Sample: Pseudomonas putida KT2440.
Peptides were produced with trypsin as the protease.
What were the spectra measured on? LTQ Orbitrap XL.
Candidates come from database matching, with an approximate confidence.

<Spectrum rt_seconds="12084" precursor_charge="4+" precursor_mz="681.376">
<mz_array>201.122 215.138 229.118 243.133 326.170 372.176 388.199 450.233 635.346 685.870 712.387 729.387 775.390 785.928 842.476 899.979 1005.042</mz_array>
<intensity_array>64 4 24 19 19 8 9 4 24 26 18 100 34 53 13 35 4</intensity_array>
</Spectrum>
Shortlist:
- IEELTGAPIDIISTGPDRNETIVLR (confidence 90%)
Explained intensity: 86% | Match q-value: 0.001 | Observed mass: 2721.475 Da | Order not shown by the fragments: I1-E2, L4-A7, P8-I9, G15-R25
Peak annotations: 729.387 (y13²⁺), 201.122 (IS internal), 785.928 (y14²⁺), 899.979 (y16²⁺), 685.870 (y12²⁺), 229.118 (ID internal), 635.346 (y11²⁺), 326.170 (PID internal), 243.133 (b2), 842.476 (y15²⁺), 372.176 (b3), 215.138 (a2), 1005.042 (y18²⁺)